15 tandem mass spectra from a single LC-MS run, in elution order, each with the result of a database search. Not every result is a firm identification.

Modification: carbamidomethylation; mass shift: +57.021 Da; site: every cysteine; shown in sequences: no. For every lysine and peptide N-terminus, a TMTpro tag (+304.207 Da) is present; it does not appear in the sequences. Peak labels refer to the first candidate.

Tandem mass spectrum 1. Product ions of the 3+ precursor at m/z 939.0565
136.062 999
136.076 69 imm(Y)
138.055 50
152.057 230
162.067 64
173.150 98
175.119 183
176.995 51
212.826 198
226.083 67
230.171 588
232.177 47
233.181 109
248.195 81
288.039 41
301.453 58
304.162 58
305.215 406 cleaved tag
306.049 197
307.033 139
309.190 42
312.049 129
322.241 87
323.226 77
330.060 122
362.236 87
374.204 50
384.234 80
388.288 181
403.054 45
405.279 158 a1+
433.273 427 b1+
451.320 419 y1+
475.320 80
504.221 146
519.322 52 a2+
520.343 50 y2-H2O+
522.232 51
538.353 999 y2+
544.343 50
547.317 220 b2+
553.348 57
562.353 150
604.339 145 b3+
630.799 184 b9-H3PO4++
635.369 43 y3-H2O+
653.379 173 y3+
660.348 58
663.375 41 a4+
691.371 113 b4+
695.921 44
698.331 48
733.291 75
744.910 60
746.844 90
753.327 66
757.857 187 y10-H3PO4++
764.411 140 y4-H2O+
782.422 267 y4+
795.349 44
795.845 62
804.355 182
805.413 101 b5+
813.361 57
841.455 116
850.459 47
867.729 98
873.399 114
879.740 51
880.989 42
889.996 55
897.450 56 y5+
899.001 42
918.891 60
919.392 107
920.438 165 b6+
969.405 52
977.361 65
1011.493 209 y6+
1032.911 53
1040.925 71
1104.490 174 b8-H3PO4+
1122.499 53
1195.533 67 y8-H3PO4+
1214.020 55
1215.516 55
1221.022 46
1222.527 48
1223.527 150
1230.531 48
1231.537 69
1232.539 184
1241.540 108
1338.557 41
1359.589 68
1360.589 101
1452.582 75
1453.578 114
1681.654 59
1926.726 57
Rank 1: QNGSNDS[Phospho]DRYS[Phospho]DNDEDSK selected as M+1 - highly likely, 85%; else QNGSNDS[Phospho]DRY[Phospho]SDNDEDSK selected as M+1 - less likely, 10%
Localization is not certain.
Protein: Lamina-associated polypeptide 2, isoforms beta/delta/epsilon/gamma (Tmpo, Q61029); Protein's organism: Mus musculus; Residues the ladder does not order: S7-D12

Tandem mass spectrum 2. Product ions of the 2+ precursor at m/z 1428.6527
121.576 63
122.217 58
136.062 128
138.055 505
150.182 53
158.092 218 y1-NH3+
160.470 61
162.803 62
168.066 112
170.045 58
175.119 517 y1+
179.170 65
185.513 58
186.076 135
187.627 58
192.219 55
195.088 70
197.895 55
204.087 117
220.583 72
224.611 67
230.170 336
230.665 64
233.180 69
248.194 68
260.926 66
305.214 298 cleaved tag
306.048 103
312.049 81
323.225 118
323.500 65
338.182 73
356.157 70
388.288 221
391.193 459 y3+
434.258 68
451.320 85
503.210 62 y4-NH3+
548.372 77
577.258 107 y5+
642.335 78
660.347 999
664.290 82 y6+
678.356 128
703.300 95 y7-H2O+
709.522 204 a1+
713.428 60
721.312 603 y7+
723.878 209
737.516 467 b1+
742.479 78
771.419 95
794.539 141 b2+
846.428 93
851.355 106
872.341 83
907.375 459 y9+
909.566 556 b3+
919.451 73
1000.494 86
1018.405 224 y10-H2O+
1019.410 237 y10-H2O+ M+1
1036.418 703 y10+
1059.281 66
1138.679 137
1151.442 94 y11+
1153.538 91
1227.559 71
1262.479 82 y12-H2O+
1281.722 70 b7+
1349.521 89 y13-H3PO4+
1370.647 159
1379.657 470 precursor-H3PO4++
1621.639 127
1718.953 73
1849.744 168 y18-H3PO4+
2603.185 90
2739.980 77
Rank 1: KGDVEGSQS[Phospho]Q[Deamidated]DEGEGSGESER - about even, 55%; else KGDVEGSQS[Phospho]QDEGEGSGESER selected as M+1 - less likely, 15%; else KGDVEGSQ[Deamidated]S[Phospho]QDEGEGSGESER - less likely, 15%
The 1 Da shift has two readings: isotope or deamidation.
Protein: Structural maintenance of chromosomes protein 3 (Smc3, Q9CW03); Protein's organism: Mus musculus

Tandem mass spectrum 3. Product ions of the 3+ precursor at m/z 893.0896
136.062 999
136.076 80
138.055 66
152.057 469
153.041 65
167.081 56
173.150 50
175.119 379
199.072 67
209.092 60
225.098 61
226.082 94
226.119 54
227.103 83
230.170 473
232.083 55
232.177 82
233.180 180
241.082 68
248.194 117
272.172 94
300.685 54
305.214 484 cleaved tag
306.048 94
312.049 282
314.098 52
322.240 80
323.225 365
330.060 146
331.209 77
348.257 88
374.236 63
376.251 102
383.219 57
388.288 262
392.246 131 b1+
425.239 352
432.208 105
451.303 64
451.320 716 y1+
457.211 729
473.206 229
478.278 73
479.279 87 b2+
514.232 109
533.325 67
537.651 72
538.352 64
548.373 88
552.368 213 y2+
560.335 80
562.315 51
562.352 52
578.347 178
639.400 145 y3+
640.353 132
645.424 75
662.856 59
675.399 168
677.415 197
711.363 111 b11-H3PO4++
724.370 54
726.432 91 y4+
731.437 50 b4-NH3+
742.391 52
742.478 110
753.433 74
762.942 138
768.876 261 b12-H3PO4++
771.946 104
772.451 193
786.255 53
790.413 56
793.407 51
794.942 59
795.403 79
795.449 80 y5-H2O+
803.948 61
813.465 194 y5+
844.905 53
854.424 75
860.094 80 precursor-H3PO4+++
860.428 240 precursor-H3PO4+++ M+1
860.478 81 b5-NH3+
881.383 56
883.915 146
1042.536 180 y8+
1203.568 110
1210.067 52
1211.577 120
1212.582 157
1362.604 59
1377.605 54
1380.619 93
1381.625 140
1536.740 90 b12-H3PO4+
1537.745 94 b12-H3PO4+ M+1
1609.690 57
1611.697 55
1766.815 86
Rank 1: SSLRETTGSES[Phospho]DGGDSSSTK selected as M+1 - less likely, 35%; else SSLRETTGS[Phospho]ESDGGDSSSTK selected as M+1 - less likely, 25%; else SSLRETT[Phospho]GSESDGGDSSSTK selected as M+1 - less likely, 15%; else SSLRET[Phospho]TGSESDGGDSSSTK selected as M+1 - less likely, 10%
Localization is not certain.

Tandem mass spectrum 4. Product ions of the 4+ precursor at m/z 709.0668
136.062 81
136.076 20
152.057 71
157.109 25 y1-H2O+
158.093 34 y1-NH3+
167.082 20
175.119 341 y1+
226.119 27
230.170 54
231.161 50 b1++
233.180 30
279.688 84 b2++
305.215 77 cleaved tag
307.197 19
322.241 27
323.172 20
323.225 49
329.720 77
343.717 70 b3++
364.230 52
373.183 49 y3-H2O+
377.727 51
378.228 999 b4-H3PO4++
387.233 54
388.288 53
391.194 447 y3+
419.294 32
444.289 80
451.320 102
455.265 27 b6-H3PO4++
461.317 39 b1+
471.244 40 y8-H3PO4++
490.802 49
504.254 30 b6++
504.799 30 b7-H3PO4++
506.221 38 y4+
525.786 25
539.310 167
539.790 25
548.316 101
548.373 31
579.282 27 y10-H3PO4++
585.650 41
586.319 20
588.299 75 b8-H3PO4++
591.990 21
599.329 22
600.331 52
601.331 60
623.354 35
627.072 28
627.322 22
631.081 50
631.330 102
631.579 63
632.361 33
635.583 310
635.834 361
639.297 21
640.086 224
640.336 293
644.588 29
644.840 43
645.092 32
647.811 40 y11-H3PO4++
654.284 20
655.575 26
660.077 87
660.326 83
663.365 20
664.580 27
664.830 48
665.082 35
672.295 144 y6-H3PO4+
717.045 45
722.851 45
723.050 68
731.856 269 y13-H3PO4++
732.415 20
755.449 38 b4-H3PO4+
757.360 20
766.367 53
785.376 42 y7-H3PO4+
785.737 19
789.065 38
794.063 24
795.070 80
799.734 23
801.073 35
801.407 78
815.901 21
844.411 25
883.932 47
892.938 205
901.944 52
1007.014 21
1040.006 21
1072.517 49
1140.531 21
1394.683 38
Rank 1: RPQS[Phospho]PGVS[Phospho]PAHSERLPS[Phospho]DSER - almost certain, 98%
Error: +2.2 ppm; Protein: Msx2-interacting protein (Spen, Q62504); Protein's organism: Mus musculus; Residues the ladder does not order: S4-G6, V7-S17, S19-E20

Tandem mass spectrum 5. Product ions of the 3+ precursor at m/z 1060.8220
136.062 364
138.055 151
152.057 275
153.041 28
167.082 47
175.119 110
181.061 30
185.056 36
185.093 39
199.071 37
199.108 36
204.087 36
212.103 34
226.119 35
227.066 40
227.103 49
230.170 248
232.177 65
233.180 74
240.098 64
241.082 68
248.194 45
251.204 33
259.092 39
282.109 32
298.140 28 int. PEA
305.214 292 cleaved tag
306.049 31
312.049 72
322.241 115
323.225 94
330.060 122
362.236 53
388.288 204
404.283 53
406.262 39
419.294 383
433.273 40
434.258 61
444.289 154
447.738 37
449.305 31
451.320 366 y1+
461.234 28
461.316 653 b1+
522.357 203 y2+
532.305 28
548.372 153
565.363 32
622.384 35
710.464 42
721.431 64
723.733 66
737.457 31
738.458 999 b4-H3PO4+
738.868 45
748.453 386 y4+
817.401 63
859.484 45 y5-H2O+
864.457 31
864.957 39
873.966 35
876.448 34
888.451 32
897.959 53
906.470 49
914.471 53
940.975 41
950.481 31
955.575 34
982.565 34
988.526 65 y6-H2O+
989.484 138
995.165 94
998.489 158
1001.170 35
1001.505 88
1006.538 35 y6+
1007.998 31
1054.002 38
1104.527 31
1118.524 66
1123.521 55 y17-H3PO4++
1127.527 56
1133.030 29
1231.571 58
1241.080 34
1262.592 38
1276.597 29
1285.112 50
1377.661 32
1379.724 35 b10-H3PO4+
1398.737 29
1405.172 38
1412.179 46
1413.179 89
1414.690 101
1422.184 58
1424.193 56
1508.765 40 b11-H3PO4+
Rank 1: RPPT[Phospho]PEAQSEEERS[Phospho]DEEPEAK selected as M+1 - more likely than not, 75%; else RPPTPEAQS[Phospho]EEERS[Phospho]DEEPEAK selected as M+1 - less likely, 10%
Localization is not certain.

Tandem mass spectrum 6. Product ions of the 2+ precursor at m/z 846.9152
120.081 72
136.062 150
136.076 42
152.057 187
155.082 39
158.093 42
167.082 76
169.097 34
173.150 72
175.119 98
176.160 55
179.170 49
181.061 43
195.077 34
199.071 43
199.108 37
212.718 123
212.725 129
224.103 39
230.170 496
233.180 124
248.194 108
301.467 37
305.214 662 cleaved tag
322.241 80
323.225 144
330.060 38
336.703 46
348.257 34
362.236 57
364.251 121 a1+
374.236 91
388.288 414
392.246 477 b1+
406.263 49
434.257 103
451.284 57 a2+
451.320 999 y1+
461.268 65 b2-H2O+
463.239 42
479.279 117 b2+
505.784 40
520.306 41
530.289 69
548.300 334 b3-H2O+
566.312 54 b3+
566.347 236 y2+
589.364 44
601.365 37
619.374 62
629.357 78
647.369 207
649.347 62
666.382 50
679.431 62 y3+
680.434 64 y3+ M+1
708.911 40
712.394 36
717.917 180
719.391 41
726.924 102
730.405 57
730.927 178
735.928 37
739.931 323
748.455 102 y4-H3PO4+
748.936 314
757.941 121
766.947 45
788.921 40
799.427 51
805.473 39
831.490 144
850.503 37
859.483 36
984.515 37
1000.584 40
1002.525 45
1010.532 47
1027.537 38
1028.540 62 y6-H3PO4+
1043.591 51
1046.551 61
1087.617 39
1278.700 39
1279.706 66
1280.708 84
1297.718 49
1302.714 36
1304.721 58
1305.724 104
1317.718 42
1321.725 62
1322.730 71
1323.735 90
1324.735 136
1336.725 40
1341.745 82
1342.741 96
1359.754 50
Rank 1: SSSIS[Phospho]S[Phospho]IDK selected as M+1 - more likely than not, 70%

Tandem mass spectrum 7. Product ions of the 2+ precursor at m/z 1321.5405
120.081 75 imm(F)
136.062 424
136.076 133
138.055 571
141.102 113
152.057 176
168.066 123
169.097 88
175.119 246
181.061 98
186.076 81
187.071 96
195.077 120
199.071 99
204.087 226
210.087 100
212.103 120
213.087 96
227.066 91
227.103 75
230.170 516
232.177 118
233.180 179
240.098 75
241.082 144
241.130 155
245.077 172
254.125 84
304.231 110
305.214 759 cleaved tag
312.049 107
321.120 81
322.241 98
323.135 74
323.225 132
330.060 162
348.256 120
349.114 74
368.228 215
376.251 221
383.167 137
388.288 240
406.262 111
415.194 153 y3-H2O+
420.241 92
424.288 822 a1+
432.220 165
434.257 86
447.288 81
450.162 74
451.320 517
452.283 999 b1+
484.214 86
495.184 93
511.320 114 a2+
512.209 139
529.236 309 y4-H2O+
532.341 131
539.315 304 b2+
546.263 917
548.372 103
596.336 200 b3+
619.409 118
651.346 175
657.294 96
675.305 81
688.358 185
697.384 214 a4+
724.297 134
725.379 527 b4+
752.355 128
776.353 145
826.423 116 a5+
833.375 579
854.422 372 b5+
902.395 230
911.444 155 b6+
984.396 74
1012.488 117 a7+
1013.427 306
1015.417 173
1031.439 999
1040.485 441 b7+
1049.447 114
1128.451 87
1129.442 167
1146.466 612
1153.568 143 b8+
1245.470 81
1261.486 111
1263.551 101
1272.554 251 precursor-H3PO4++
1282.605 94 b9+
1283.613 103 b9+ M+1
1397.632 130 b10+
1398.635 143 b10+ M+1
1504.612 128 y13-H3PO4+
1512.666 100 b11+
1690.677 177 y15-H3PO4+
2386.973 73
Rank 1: FSGEEGEIEDDES[Phospho]GTENREE - more likely than not, 75%; else FSGEEGEIEDDESGT[Phospho]ENREE - less likely, 25%
Localization is not certain.
Protein: Thyroid hormone receptor-associated protein 3 (Thrap3, Q569Z6); Protein's organism: Mus musculus

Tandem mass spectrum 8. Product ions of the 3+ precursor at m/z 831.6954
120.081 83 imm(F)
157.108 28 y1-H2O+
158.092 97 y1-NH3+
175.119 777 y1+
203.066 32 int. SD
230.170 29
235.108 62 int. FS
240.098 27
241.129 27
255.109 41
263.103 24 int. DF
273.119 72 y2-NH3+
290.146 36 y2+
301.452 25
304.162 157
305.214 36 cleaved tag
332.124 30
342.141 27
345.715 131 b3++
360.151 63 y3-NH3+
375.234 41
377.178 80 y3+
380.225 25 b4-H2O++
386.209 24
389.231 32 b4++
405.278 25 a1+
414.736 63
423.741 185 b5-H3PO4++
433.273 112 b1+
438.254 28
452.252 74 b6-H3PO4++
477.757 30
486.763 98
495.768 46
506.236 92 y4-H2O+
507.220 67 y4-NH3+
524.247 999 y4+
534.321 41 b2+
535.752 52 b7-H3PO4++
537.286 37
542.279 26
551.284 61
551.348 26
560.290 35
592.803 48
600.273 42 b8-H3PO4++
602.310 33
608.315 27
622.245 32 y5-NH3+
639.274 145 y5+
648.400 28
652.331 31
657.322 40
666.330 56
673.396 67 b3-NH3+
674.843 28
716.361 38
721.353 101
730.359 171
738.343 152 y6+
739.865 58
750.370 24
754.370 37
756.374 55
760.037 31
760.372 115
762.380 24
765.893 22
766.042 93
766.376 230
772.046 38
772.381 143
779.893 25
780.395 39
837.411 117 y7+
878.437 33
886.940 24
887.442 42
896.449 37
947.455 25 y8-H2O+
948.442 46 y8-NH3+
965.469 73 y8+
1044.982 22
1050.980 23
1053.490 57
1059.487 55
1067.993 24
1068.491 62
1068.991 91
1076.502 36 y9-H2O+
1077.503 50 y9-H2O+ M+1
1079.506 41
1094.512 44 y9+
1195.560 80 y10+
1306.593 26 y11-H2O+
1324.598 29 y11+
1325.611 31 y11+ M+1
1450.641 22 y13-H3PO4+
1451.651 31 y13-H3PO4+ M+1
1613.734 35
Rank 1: QTRSS[Phospho]GS[Phospho]ETEQVVDFSDR selected as M+1 - about even, 60%; else QTRS[Phospho]SGS[Phospho]ETEQVVDFSDR selected as M+1 - less likely, 35%
Localization is not certain.
Protein: Histone acetyltransferase KAT7 (Kat7, Q5SVQ0); Protein's organism: Mus musculus

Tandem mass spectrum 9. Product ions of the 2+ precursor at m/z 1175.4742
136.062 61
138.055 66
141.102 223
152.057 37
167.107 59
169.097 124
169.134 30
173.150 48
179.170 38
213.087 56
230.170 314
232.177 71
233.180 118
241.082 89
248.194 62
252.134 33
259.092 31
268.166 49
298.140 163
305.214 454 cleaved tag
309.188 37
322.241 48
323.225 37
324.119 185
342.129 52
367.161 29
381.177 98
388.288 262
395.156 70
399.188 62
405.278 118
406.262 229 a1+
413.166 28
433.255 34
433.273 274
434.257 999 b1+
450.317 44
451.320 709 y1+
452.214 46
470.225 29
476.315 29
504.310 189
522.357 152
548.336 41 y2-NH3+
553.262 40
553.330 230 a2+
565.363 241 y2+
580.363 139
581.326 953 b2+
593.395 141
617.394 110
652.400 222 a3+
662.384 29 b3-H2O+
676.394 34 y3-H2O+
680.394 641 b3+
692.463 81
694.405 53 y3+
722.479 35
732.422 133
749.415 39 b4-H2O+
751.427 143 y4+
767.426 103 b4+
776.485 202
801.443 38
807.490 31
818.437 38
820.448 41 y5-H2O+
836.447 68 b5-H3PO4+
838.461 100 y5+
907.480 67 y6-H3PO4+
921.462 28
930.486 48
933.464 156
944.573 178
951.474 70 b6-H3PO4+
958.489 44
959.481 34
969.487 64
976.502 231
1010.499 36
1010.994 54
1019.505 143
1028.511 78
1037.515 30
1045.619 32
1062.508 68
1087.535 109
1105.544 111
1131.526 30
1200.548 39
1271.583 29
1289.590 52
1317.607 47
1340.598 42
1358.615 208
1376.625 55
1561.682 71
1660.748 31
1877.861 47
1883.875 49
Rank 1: EFVSS[Phospho]DES[Phospho]S[Phospho]SGENK - about even, 60%; else EFVSS[Phospho]DES[Phospho]SS[Phospho]GENK - less likely, 10%
Localization is not certain.

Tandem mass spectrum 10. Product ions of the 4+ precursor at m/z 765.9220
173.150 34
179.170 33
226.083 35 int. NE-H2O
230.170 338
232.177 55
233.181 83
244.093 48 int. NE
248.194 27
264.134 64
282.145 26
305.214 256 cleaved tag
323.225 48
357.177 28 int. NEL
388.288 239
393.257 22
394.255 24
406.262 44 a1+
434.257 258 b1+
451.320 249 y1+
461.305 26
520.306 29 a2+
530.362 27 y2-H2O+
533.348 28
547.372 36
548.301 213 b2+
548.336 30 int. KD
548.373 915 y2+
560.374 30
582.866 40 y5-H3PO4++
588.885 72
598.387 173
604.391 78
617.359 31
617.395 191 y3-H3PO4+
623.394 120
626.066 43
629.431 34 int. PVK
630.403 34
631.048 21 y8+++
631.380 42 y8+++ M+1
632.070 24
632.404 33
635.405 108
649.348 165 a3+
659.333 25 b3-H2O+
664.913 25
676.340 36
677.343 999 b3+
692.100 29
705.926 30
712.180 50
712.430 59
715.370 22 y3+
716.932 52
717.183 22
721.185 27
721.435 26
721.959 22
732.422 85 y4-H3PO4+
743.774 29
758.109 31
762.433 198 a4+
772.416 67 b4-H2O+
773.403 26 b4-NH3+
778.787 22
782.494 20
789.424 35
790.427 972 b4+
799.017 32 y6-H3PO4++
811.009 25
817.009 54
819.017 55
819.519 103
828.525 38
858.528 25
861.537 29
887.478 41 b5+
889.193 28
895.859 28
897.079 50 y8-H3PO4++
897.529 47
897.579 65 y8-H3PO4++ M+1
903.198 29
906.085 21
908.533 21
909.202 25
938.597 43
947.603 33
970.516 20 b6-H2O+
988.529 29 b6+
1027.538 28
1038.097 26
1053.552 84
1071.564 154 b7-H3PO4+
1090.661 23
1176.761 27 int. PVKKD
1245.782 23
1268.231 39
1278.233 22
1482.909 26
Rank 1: ENELPTT[Phospho]PVKKDS[Phospho]PK selected as M+1 - highly likely, 85%; else ENELPT[Phospho]TPVKKDS[Phospho]PK selected as M+1 - less likely, 15%
Localization is not certain.
Protein: Deformed epidermal autoregulatory factor 1 homolog (Deaf1, Q9Z1T5); Protein's organism: Mus musculus; Residues the ladder does not order: P8-D12

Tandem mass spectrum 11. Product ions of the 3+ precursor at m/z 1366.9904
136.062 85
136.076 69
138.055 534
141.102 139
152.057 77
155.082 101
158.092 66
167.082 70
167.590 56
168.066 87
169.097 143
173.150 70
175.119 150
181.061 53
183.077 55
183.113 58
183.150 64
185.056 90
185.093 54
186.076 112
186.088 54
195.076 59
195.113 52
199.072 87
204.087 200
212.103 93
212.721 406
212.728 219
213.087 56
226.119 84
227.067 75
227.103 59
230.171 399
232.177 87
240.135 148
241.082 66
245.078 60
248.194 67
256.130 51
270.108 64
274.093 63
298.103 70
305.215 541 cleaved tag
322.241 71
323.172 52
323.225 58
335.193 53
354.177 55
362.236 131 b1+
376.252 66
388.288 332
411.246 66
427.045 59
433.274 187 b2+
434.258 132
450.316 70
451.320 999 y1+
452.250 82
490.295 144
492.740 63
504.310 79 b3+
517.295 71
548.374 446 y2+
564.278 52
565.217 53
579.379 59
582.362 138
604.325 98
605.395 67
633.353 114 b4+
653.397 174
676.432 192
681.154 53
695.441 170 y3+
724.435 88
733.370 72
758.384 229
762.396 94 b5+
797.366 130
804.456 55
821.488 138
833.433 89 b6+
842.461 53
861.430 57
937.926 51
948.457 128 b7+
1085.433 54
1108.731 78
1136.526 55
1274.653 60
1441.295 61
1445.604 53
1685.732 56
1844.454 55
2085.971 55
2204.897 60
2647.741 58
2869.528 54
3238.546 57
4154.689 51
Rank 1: GAAEEADS[Phospho]EDS[Phospho]DAEEKPVKQEDFPK selected as M+1 - more likely than not, 65%; else GAAEEADS[Phospho]EDS[Phospho]DAEEKPVKQ[Deamidated]EDFPK - less likely, 25%
The 1 Da shift has two readings: isotope or deamidation.
Protein: Tuftelin-interacting protein 11 (Tfip11, Q9ERA6); Protein's organism: Mus musculus

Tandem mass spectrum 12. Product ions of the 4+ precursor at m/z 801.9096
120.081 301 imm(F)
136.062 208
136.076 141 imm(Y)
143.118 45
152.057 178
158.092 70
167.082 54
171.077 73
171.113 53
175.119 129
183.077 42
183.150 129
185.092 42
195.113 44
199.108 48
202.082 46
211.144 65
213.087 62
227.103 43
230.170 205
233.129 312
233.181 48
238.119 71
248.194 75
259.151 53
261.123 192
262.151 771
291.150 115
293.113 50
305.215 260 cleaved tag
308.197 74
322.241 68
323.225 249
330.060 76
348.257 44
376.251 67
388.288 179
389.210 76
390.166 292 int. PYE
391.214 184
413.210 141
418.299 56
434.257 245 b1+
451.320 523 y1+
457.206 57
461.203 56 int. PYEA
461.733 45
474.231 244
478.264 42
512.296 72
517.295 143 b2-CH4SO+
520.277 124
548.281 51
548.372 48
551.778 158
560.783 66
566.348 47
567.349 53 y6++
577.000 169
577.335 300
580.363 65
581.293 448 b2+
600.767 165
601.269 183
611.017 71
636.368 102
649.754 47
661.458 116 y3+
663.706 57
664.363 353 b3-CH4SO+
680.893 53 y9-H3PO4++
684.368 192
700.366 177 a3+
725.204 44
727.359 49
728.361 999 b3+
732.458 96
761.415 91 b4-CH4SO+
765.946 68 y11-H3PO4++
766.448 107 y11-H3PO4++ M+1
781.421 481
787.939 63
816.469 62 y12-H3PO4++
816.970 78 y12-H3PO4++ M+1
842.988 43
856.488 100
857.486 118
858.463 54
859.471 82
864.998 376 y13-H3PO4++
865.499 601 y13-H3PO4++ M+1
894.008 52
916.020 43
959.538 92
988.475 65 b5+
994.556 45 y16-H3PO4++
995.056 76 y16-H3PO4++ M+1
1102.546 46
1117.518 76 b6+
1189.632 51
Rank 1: EM[Oxidation]FPYEASTPTGIS[Phospho]ASCRRPIK selected as M+2 - about even, 40%; else EM[Oxidation]FPYEASTPTGISAS[Phospho]CRRPIK selected as M+2 - about even, 40%
Localization is not certain.

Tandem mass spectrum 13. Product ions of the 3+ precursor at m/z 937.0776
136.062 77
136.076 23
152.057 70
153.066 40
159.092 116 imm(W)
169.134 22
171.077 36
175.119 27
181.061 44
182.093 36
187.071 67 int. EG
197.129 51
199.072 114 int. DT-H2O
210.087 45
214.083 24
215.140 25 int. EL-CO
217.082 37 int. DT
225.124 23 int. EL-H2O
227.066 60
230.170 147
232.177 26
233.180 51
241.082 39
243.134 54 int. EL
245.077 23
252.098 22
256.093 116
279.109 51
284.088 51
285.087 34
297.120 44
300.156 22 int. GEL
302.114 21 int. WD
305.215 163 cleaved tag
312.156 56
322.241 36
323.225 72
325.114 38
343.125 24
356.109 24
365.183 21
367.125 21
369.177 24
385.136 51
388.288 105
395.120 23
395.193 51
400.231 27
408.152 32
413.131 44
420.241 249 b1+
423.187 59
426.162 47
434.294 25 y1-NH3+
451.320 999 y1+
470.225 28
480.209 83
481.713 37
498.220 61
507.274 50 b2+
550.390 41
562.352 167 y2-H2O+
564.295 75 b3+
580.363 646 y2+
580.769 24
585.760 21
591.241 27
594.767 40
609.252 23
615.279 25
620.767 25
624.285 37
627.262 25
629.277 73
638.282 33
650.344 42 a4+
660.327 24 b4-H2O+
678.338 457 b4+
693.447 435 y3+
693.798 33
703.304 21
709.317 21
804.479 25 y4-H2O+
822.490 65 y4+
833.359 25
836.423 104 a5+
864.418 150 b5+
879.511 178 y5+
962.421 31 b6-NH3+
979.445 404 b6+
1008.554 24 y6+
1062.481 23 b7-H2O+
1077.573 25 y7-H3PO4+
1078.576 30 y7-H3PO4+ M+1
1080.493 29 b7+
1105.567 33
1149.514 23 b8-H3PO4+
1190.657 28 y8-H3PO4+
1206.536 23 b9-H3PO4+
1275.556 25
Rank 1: DSGNWDTS[Phospho]GSELS[Phospho]EGELEK selected as M+1 - about even, 60%; else DSGNWDTSGS[Phospho]ELS[Phospho]EGELEK selected as M+1 - less likely, 25%; else DSGNWDTS[Phospho]GS[Phospho]ELSEGELEK selected as M+1 - less likely, 10%
Localization is not certain.
Protein: Pre-mRNA-processing factor 40 homolog A (Prpf40a, Q9R1C7); Protein's organism: Mus musculus

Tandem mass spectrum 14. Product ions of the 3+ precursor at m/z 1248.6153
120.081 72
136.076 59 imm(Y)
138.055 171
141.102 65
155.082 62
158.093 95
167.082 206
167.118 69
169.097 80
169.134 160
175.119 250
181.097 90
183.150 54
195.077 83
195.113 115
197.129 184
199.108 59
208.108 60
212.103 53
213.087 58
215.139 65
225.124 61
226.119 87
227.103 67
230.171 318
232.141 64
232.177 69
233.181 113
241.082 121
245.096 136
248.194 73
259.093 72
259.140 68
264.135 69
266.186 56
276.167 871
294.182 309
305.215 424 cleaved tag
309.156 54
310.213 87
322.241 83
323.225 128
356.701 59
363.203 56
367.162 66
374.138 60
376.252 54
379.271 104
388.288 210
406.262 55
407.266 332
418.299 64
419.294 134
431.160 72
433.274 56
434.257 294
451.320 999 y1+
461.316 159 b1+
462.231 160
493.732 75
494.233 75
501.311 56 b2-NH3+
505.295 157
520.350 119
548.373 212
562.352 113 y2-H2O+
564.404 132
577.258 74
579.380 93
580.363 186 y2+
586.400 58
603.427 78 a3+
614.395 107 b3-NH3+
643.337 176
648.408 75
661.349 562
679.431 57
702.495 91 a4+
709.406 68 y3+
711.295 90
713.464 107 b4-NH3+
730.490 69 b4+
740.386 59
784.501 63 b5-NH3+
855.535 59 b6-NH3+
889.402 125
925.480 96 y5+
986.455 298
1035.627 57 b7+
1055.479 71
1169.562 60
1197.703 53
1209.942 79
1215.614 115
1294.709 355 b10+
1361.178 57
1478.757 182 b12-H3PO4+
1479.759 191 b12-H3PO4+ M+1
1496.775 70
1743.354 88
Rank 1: RGLVAAYSGDS[Phospho]DNEEELVERLESEEEK selected as M+2 - about even, 60%; else RGLVAAYSGDSDNEEELVERLES[Phospho]EEEK selected as M+2 - less likely, 25%
Localization is not certain.
Protein: RNA-binding protein 5 (Rbm5, Q91YE7); Protein's organism: Mus musculus

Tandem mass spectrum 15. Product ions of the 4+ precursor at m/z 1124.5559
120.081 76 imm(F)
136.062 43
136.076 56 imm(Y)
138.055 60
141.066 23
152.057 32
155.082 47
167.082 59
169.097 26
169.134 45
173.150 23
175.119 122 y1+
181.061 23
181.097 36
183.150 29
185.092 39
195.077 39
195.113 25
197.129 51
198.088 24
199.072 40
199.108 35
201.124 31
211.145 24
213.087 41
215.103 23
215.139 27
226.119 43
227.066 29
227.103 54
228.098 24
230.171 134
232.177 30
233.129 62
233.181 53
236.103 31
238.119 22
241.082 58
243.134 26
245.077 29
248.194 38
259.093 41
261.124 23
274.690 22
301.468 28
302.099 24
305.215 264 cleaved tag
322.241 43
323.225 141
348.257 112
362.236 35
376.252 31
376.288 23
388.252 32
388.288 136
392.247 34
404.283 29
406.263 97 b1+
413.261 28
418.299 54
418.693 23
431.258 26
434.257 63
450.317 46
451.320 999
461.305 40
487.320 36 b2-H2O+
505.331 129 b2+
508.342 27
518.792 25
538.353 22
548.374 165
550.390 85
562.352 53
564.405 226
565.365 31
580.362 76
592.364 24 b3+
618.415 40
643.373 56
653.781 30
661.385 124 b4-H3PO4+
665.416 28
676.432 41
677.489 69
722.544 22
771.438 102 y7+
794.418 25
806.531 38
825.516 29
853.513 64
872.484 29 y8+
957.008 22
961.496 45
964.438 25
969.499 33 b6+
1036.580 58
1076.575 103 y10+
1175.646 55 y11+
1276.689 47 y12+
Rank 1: TVSS[Phospho]PIPYTPSPSSSRPIS[Phospho]PGLSYASHTVGFTPPTSLTR selected as M+1 - less likely, 20%; else TVSS[Phospho]PIPYTPS[Phospho]PSSSRPISPGLSYASHTVGFTPPTSLTR selected as M+1 - less likely, 15%; else TVSS[Phospho]PIPYT[Phospho]PSPSSSRPISPGLSYASHTVGFTPPTSLTR selected as M+1 - less likely, 15%; else TVSS[Phospho]PIPYTPSPSSSRPISPGLSYAS[Phospho]HTVGFTPPTSLTR selected as M+1 - less likely, 5%
Localization is not certain.

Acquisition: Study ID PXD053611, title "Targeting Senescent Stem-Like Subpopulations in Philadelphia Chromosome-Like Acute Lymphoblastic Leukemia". The sample derives from Mus musculus. The study looks for mechanisms of therapeutic escape in CRLF2-rearranged Ph-like acute lymphoblastic leukemia patient-derived xenografts treated in vivo with the JAK inhibitor ruxolitinib. Leukemia cells harvested at five treatment timepoints from two xenograft models were combined in one TMT16 phosphoproteomics pool. The pool was fractionated, and each run is one fraction. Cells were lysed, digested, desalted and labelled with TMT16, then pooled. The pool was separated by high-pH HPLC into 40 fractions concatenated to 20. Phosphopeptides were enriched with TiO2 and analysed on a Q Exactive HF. Protease for the digest: trypsin. How were the spectra acquired? On Q Exactive HF, using HCD.